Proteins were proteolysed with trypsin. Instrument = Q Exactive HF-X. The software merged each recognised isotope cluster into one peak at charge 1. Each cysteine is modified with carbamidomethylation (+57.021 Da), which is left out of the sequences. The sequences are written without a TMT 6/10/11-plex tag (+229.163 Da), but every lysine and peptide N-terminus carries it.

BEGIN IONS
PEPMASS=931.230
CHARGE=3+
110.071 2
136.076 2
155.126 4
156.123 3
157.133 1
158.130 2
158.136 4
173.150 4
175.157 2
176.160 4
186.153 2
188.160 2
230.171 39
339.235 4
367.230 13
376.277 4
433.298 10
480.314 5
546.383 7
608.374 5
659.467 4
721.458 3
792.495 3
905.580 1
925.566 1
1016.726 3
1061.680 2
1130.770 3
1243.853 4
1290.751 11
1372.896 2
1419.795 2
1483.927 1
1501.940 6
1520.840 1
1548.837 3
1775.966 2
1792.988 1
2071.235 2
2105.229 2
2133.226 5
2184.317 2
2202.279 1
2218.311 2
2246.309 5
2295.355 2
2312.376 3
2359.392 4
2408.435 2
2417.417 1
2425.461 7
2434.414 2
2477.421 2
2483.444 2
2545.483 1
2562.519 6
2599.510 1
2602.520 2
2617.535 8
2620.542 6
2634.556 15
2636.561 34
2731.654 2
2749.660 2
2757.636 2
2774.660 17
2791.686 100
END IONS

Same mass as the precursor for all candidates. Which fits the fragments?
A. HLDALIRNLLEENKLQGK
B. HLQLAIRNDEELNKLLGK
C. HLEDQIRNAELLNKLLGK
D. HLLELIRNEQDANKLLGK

The answer is B, HLQLAIRNDEELNKLLGK.

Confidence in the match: confident, 99%
Annotation:
Imm-H: 110.071
intact tag: 230.171
a1: 339.235
b1: 367.230
y1: 376.277
y2: 433.298
b2: 480.314
y3: 546.383
b3: 608.374
y4: 659.467
b4: 721.458
b5: 792.495
b6: 905.580
precursor-NH3³⁺: 925.566
y5: 1016.726
b7: 1061.680
y6: 1130.770
y7: 1243.853
b9: 1290.751
y8: 1372.896
b10: 1419.795
y9-H2O: 1483.927
y9: 1501.940
a11: 1520.840
b11: 1548.837
b13: 1775.966
y14: 2071.235
a14: 2105.229
b14: 2133.226
y15: 2184.317
a15: 2218.311
b15: 2246.309
y16-NH3: 2295.355
y16: 2312.376
b16: 2359.392
y17-NH3: 2408.435
y17: 2425.461
precursor: 2791.686